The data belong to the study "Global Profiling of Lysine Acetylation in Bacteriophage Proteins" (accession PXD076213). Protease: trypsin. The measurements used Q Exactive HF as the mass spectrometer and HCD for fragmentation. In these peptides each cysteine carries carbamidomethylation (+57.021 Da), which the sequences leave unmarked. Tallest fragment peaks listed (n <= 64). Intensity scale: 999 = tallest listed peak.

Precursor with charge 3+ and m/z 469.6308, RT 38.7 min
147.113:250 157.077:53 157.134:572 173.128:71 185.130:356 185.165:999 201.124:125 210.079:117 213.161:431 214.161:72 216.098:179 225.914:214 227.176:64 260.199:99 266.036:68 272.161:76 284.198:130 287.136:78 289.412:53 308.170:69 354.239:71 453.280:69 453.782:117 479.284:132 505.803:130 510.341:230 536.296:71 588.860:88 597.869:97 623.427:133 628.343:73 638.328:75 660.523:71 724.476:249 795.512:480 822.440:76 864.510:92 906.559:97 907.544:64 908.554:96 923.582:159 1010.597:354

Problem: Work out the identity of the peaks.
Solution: y1+ at 147.113 | int LA-CO at 157.134 | int LS-CO at 173.128 | int LA at 185.130 | a2+ at 185.165 | int LS at 201.124 | b2+ at 213.161 | int SQ at 216.098 | int LL at 227.176 | y2+ at 260.199 | int ALS at 272.161 | b3+ at 284.198 | int SQA at 287.136 | y8-H2O++ at 453.280 | y8-NH3++ at 453.782 | y9++ at 505.803 | y4+ at 510.341 | y11-H2O++ at 588.860 | y11++ at 597.869 | y5+ at 623.427 | y6+ at 724.476 | y7+ at 795.512 | y8-NH3+ at 906.559 | y8+ at 923.582 | y9+ at 1010.597

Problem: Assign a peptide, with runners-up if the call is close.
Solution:
- VLALSQATIHLLK (prob. 0.99)

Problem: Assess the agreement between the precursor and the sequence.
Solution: Using the theoretical m/z of 469.6292, one obtains an error of +3.5 ppm.

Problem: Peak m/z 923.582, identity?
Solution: Assignment for m/z 923.582: y8+, i.e. the last 8 residues (QATIHLLK), charge 1+.

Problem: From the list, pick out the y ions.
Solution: y1, y2, y4, y5, y6, y7, y8, y9 and y11.

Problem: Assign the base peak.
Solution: The ion observed at m/z 185.165 is a2+. It represents the first 2 residues (VL), charge 1+, minus CO.